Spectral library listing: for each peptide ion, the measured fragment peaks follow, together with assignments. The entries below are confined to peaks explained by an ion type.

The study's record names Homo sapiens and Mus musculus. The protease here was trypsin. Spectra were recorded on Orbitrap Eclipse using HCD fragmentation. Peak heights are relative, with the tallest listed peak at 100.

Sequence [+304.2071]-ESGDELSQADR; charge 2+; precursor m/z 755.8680
158.092, 11% = y1-17;
175.119, 95% = y1;
216.098, 7% = SQ internal;
245.077, 4% = DE internal;
260.088, 6% = SGD internal;
273.120, 14% = y2-17;
287.135, 6% = SQA internal;
290.146, 9% = y2;
302.098, 5% = GDE internal;
305.214, 6% = cleaved tag;
344.156, 7% = y3-17;
361.183, 11% = y3;
389.130, 12% = SGDE internal;
406.263, 8% = a1;
434.257, 29% = b1;
472.215, 5% = y4-17;
489.241, 8% = y4;
521.289, 5% = b2;
559.248, 6% = y5-17;
576.274, 13% = y5;
689.357, 32% = y6;
693.337, 37% = b4;
794.384, 7% = a5;
800.389, 12% = y7-18;
818.400, 100% = y7;
822.379, 47% = b5;
907.467, 5% = a6;
916.398, 4% = y8-17;
933.428, 7% = y8;
935.462, 16% = b6;
990.445, 11% = y9;
1004.483, 10% = b7-18;
1022.496, 8% = b7;
1059.470, 4% = y10-18;
1077.479, 53% = y10;
1150.555, 5% = b8
Chance of being right: 0.99